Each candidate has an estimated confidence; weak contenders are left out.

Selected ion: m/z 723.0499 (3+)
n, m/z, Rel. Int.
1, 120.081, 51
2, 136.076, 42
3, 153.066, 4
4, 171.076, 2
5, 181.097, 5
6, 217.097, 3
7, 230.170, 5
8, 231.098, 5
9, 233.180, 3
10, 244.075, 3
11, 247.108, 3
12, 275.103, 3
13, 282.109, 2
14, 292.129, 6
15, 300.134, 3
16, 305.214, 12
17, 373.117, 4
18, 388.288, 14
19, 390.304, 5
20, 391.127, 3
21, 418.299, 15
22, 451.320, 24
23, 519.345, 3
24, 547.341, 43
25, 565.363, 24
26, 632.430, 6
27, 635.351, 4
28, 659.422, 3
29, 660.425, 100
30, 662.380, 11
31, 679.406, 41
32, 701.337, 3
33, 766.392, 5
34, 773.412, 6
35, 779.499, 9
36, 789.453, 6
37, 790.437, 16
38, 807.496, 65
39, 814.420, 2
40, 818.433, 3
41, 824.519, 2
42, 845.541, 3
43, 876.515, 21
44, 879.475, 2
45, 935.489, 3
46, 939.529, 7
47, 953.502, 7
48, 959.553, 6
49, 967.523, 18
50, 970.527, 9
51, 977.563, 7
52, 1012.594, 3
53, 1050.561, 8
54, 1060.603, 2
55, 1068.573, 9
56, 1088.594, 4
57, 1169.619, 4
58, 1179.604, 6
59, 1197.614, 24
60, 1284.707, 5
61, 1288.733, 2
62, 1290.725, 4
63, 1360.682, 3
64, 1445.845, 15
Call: (+304.21)-IELFC(+57.02)TEYQNNK(+304.21) (99%)
Chemical formula: C84[13C]14H153N19[15N]4O29S
Calculated monoisotopic mass: 2166.1276 Da
Mass error: +0.1 ppm
Intensity explained: 79%
Bonds covered: 11 of 11
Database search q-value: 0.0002
Protein: COMM domain-containing protein 3 (Commd3, Q6P9U3)
Residues whose order the peaks leave open: none
Ion assignments:
b3 660.425
b4 807.496
F immonium 120.081
b2 547.341
Y immonium 136.076
y3 679.406
b7 1197.614
y1 451.320
y2 565.363
b5 967.523
y4-NH3 790.437
b1 418.299
cleaved tag 305.214
y3-NH3 662.380
y5 970.527
b6 1068.573
a4 779.499
b6-H2O 1050.561
a5 939.529
y5-NH3 953.502
YQ internal 292.129
y4-H2O 789.453
b7-H2O 1179.604
a3 632.430
TE internal 231.098
a1 390.304
a7 1169.619
C(+57.02)TE-H2O internal 373.117
b8 1360.682
a2 519.345
C(+57.02)TE internal 391.127

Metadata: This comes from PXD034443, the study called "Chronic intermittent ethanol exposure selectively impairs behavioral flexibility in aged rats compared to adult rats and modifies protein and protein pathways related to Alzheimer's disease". organism=Rattus norvegicus. The peptides result from digestion with trypsin. Spectra from Q Exactive HF.